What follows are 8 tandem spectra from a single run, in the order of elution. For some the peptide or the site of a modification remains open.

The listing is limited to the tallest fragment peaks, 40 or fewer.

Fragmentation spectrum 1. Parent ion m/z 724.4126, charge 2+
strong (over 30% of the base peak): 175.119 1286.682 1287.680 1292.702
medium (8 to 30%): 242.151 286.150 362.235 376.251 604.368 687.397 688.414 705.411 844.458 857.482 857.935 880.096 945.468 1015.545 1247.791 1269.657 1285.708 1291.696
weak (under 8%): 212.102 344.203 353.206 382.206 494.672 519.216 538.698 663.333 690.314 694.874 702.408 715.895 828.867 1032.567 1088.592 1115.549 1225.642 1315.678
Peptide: [+304.2071]-GELTQQALQR (0.99)
Identified fragments:
175.119	y1
286.150	y2-NH3
362.235	b1
604.368	b3
687.397	b4-H2O
705.411	b4
715.895	p-NH3++
844.458	y7
1015.545	b7-NH3
1032.567	b7

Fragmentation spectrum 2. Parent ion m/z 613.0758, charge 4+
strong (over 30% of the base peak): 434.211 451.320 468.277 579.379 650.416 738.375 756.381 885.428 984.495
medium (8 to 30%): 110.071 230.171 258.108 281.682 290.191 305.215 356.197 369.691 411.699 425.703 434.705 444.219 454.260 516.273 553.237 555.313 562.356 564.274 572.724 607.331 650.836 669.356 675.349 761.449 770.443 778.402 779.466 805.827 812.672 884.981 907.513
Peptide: [+304.2071]-YSNSEVVTGSGRQ[+0.9840]EAQK[+304.2071] (0.85)
Identified fragments:
281.682	y2-NH3++
290.191	y2++
305.215	intact tag
451.320	y1
468.277	b1
555.313	b2
562.356	y2-NH3
579.379	y2
650.416	y3
669.356	b3
675.349	y10-NH3++
738.375	b4-H2O
756.381	b4
761.449	y4-H2O
779.466	y4
885.428	b5
984.495	b6

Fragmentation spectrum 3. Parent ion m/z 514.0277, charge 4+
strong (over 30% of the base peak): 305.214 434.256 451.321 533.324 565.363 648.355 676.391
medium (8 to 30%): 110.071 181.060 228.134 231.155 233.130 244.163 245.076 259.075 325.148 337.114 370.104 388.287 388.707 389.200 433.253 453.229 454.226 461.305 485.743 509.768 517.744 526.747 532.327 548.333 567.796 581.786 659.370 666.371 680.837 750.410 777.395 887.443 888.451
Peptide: unassigned

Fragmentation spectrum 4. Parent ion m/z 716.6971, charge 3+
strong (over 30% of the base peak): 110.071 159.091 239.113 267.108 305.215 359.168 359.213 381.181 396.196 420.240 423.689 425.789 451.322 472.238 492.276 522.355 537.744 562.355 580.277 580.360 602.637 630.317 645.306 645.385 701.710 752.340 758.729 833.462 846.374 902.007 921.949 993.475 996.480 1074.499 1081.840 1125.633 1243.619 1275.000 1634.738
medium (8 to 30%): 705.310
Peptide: [+304.2071]-DC[+57.0215]HELDGWIHEK[+304.2071] via the M+1 peak (0.99)
Identified fragments:
110.071	imm. H
159.091	imm. W
305.215	intact tag
359.168	b3++
359.213	y3++
420.240	b1
423.689	b4++
451.322	y1
537.744	b6++
562.355	y2-H2O
580.277	b2
580.360	y2
846.374	b4

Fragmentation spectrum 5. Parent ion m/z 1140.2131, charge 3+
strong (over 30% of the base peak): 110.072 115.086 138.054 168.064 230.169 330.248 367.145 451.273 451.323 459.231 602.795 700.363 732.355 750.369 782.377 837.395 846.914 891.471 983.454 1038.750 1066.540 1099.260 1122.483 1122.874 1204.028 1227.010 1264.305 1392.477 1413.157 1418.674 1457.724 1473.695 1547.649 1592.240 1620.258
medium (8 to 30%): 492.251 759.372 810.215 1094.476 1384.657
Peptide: [+304.2071]-M[+15.9949]GQAGSTISNSHAQPFDFPDDNQNSK[+304.2071] via the M+1 peak (0.45); [+304.2071]-MGQAGSTISNSHAQPFDFP[+15.9949]DDNQNSK[+304.2071] via the M+1 peak (0.05); [+304.2071]-M[+15.9949]GQAGSTISN[+0.9840]SHAQPFDFPDDNQNSK[+304.2071] (0.05)
Identified fragments for the first candidate:
110.072	imm. H
451.323	y1
602.795	y8-NH3++
837.395	b14-NH3++
1066.540	b8
1473.695	b12-H2O

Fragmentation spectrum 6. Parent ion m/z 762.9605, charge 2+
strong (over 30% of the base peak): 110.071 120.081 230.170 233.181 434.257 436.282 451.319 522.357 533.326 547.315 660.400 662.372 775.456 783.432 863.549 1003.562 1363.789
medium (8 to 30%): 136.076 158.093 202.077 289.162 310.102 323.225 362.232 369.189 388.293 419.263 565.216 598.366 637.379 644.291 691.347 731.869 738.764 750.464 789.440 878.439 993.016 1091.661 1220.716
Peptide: [+304.2071]-EVEILDAK[+304.2071] (0.99)
Identified fragments:
434.257	b1
451.319	y1
522.357	y2
533.326	b2
637.379	y3
662.372	b3
750.464	y4
775.456	b4
863.549	y5
1003.562	b6
1091.661	y7

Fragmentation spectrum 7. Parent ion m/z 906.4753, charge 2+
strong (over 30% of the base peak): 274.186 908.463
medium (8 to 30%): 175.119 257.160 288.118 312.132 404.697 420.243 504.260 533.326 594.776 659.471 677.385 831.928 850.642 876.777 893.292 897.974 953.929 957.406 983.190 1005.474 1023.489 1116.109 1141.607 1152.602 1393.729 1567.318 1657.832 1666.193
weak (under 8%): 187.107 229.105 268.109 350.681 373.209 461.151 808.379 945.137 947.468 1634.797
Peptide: [+304.2071]-DLGSLNGTFVN[+0.9840]DVR (0.45); [+304.2071]-DLGSLN[+0.9840]GTFVNDVR (0.20)
Identified fragments for the first candidate:
175.119	y1
257.160	y2-NH3
274.186	y2
420.243	b1
533.326	b2
677.385	b4
897.974	p-NH3++
908.463	y8
1005.474	y9-NH3

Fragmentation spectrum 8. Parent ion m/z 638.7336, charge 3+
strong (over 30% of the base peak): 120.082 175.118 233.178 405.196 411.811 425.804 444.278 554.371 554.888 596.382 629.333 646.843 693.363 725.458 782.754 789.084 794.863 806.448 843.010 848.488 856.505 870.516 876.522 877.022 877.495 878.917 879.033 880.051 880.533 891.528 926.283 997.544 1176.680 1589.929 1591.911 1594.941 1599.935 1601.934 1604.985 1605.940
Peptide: [+304.2071]-K[+304.2071]LSVAIAFVGGSR via the M+1 peak (0.99)
Identified fragments:
120.082	imm. F
175.118	y1
425.804	b2++
554.371	b5++
693.363	y7
806.448	y8
877.495	y9
1176.680	y12

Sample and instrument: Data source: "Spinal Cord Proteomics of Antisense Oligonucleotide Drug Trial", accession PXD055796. The sample was taken from Homo sapiens. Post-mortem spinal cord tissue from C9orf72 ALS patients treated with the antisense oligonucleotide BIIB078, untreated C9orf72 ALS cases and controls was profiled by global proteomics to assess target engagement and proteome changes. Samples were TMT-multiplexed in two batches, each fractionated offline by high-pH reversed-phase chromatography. Experimental condition: run type: fraction series; material: spinal cord tissue; extract: high-pH reversed-phase peptide fraction; fraction: 62. Protease: trypsin. Spectra were acquired by HCD fragmentation; the instrument was Orbitrap Astral.